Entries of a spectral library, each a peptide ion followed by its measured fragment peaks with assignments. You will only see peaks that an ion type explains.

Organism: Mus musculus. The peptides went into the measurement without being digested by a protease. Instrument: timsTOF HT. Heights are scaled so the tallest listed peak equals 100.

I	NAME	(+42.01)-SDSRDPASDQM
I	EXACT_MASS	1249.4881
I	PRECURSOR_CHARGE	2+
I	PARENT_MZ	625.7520
m/z (Th)	Int.	Ion
261.0892	8	y2-NH3
376.1151	20	y3-NH3
386.1672	8	b7^2+
463.1473	5	y4-NH3
480.1760	7	y4
488.2075	10	b4
603.2368	37	b5
743.3321	21	a7
753.3129	7	b7-H2O
771.3271	100	b7
830.3601	5	a8
840.3519	9	b8-H2O
858.3570	59	b8
973.3922	36	b9
1101.4452	5	b10
1103.4482	7	y10-H2O
Estimated confidence: 99%